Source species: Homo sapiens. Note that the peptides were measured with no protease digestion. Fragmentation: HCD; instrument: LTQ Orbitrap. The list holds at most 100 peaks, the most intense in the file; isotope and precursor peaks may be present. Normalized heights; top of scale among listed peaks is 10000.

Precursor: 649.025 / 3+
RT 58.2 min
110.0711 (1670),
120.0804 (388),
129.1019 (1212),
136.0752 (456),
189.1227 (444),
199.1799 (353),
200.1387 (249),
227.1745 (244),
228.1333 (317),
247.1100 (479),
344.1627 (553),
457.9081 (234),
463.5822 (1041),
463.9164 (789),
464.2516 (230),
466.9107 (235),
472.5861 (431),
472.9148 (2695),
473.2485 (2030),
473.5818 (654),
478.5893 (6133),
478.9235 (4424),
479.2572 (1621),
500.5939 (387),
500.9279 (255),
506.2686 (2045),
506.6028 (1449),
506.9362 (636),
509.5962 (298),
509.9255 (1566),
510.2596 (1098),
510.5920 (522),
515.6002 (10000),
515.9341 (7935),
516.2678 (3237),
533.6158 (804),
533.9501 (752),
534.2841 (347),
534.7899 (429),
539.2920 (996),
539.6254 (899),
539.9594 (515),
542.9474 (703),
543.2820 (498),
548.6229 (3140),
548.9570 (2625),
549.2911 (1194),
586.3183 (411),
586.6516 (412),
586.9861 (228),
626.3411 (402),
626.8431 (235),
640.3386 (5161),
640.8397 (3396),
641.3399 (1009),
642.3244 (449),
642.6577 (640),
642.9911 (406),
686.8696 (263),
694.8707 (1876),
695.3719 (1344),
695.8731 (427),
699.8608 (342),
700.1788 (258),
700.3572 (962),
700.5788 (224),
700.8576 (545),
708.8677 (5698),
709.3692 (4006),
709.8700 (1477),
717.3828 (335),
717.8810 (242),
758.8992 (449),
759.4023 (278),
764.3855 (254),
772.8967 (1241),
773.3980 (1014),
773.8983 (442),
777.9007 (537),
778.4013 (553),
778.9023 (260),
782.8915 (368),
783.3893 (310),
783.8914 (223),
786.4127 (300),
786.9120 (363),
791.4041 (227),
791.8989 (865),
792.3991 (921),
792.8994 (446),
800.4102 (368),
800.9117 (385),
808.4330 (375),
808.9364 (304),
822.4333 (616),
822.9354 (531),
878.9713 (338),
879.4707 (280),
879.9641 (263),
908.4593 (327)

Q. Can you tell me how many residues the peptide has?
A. 16 residues in total.

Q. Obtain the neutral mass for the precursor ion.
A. With 1.00728 as the proton mass, (m/z − 1.00728) × 3 = 1944.053 Da.

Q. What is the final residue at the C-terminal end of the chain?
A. That is glycine (G).

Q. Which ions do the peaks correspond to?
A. 708.8677 b(11)++, 640.3386 b(10)++, 709.3692 b(11)++ isotope, 640.8397 b(10)++ isotope, 110.0711 imm H, 709.8700 b(11)++ 2nd isotope, 772.8967 b(12)++, 773.3980 b(12)++ isotope, 641.3399 b(10)++ 2nd isotope, 700.3572 b(11)-NH3++, 822.4333 b(13)++, 700.8576 b(11)-NH3++ isotope, 822.9354 b(13)++ isotope, 189.1227 y(2), 773.8983 b(12)++ 2nd isotope, 534.7899 b(8)++, 699.8608 b(11)-H2O++, 878.9713 b(14)++, 879.4707 b(14)++ isotope, 764.3855 b(12)-NH3++

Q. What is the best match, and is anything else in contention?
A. ERPRLWVMPNHQVLLG (secure)

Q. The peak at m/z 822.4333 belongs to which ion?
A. That peak, m/z 822.4333, is b(13)++: the first 13 residues (ERPRLWVMPNHQV), charge 2+.